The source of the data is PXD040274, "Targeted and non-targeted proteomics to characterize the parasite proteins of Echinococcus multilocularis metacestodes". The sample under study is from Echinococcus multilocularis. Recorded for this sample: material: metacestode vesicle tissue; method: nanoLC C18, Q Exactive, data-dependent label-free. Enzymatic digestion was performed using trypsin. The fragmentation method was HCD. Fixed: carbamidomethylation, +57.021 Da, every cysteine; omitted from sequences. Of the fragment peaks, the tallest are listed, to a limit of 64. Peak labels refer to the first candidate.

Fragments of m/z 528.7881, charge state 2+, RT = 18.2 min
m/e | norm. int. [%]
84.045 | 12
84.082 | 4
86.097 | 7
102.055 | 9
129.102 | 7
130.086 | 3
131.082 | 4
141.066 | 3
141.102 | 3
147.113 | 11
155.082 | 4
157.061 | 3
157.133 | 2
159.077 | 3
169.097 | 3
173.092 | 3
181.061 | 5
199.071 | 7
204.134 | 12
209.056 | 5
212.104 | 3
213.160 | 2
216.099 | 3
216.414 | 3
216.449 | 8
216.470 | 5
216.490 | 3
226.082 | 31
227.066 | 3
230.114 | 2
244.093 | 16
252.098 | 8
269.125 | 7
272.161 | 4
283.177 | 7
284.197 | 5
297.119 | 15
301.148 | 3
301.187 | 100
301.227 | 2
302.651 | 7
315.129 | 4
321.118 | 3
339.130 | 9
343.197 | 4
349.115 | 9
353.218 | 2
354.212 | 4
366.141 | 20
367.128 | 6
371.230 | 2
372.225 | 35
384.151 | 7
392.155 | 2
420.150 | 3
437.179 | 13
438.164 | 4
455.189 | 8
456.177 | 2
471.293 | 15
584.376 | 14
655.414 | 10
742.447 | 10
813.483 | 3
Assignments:
84.045,immonium E-H2O
84.082,immonium K-NH3
86.097,immonium L/I
102.055,a1+
129.102,y1-H2O+
130.086,y1-NH3+
131.082,int(AS-CO)
141.066,int(AS-H2O)
141.102,int(AP-CO)
147.113,y1+
155.082,int(PG)
159.077,int(AS)
169.097,int(AP)
204.134,y2+
212.104,int(ASA-H2O)
213.160,int(IV)
216.099,a2+
226.082,b2-H2O+
227.066,b2-NH3+
230.114,int(ASA)
244.093,b2+
272.161,int(SAI)
283.177,y3-H2O+
284.197,int(AIV)
297.119,b3-H2O+
301.187,y3+
315.129,b3+
343.197,int(ASAI)
354.212,y4-H2O+
371.230,int(SAIV)
372.225,y4+
384.151,b4-H2O+
455.189,b5-H2O+
456.177,b5-NH3+
471.293,y5+
584.376,y6+
655.414,y7+
742.447,y8+
813.483,y9+
Candidate: ENASAIVAPGK [0.99]
Formula: C45H77N13O16; Mass error: +0.5 ppm; Share of listed intensity explained: 74%; Bonds covered: 9 of 10; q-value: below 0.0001; Measured neutral mass: 1055.562 Da